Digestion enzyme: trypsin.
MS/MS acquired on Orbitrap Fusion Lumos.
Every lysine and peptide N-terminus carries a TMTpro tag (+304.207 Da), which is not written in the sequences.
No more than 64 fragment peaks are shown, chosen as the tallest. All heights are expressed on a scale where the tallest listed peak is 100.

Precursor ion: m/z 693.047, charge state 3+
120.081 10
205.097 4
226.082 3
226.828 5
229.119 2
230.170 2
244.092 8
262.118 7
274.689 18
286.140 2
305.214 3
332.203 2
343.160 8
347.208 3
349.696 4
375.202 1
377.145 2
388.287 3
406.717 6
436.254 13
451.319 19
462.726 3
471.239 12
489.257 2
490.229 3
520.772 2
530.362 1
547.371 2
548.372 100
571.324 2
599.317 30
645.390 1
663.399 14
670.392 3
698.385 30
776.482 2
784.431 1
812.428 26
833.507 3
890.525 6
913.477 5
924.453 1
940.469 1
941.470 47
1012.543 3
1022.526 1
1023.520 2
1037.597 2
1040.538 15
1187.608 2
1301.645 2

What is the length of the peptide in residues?
The peptide is 13 residues long.

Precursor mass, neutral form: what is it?
By the relation M = (m/z − 1.00728) × 3, M is 2076.119 Da.

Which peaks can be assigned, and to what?
120.081 = F immonium | 205.097 = int. FG | 226.082 = int. NE-H2O | 229.119 = int. EV | 244.092 = int. NE | 262.118 = int. FGG | 274.689 = y2++ | 286.140 = int. GLD | 305.214 = tag ion | 332.203 = y3++ | 343.160 = int. VNE | 375.202 = int. FGGL | 436.254 = b1 | 451.319 = y1 | 490.229 = int. NEVF | 530.362 = y2-H2O | 548.372 = y2 | 571.324 = a2 | 599.317 = b2 | 645.390 = y3-H2O | 663.399 = y3 | 670.392 = a3 | 698.385 = b3 | 776.482 = y4 | 784.431 = a4 | 812.428 = b4 | 833.507 = y5 | 890.525 = y6 | 913.477 = a5 | 941.470 = b5 | 1012.543 = a6 | 1022.526 = b6-H2O | 1023.520 = b6-NH3 | 1037.597 = y7 | 1040.538 = b6 | 1187.608 = b7 | 1301.645 = b9

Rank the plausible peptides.
MYVNEVFGGLDPK [secure]

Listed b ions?
b1, b2, b3, b4, b5, b6, b7 and b9.

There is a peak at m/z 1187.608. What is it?
What appears at m/z 1187.608 is b7, namely the first 7 residues (MYVNEVF), charge 1+.

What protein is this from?
GTP cyclohydrolase 1 (folE, Q6MK87), residues 90 to 102.